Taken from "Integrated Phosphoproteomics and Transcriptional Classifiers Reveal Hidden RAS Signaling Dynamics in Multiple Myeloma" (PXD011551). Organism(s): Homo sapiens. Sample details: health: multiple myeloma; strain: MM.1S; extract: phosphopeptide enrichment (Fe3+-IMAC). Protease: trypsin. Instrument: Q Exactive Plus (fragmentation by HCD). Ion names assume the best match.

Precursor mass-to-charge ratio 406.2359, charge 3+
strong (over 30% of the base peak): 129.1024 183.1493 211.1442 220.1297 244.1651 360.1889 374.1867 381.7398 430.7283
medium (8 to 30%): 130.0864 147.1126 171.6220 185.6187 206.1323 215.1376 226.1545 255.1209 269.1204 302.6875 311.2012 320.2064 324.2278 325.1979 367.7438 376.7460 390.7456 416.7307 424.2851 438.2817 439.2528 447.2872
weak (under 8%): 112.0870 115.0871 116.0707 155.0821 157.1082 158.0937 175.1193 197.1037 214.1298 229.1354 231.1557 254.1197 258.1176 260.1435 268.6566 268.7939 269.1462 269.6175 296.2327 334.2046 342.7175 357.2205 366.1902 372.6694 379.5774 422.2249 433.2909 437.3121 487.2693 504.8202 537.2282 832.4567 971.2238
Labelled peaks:
ion	m/z
y1 +K	147.1126
y2 +P	244.1651
b2 +GR	214.1298
b3 2+ +R	185.6187
b4 +S[+79.9663]	537.2282
b4 2+	269.1204
b6 2+ +PI	374.1867
b7 2+ +L	430.7283
b8 2+ +L	487.2693
y1-H2O	129.1024
y1-NH3	130.0864
y2-H2O	226.1545
b2-NH3	197.1037
b4-H3PO4	439.2528
b4-H3PO4 2+	220.1297
b5-H3PO4 2+	268.6566
b6-H3PO4 2+	325.1979
b7-H3PO4 2+	381.7398
b8-H3PO4 2+	438.2817
internal PIL	324.2278
internal PILL	437.3121
imm R-NH3	112.0870
Best match: GRRS[+79.9663]PILLPK - almost certain, 99%
Mods: phosphorylation on S4 | Molecular formula: C51H94N17O15P | Calculated monoisotopic mass: 1215.6853 Da | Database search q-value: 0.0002 | Species: Homo sapiens | Residues the ladder does not order: G1-R2, P5-I6